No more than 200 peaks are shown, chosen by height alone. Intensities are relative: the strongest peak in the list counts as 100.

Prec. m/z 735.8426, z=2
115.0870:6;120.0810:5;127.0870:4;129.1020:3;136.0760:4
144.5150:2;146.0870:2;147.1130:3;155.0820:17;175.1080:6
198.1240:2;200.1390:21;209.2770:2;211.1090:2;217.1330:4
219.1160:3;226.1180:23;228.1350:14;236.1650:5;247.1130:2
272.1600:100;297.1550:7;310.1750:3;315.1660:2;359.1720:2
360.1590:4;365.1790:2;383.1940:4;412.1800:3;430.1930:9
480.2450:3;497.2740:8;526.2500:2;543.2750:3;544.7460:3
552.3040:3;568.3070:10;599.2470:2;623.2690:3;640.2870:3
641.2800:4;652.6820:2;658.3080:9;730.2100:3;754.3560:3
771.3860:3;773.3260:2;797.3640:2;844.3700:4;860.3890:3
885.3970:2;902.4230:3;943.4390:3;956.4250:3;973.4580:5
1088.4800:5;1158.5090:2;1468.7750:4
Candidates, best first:
- [Gln->pyro-Glu]-QGLTPFAC[Carbamidomethyl]AMTYK, fairly confident
Mods: cyclisation to pyroglutamate on the N-terminus and carbamidomethylation on C8; Calculated mass: 1469.6683 Da; Precursor error: +1.6 ppm; Intensity explained: 11%; Bond coverage: 6 of 12; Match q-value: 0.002; Stretches of unproven order: Q1-T4, C8-T11
Marked peaks: imm. F (120.0810); y9 (1088.4800); imm. Y (136.0760); b4 (383.1940); y7 (844.3700); y1-H2O (129.1020); y9^2 (544.7460); y2 (310.1750); y1 (147.1130); b5 (480.2450); y6 (773.3260); b4-H2O (365.1790)
Probably co-isolated: NLSDIDLMAPQPGV (2+), giving y2 (175.1080); b2 (228.1350); y3 (272.1600); b3 (315.1660); b4 (430.1930); y5 (497.2740); b5 (543.2750); y6 (568.3070); b7 (771.3860); b8 (902.4230); b9 (973.4580)

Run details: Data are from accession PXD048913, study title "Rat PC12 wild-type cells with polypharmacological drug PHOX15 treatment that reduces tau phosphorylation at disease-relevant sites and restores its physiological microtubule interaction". Organism of origin: Rattus norvegicus. Proteins were proteolysed with trypsin. Instrument = Q Exactive.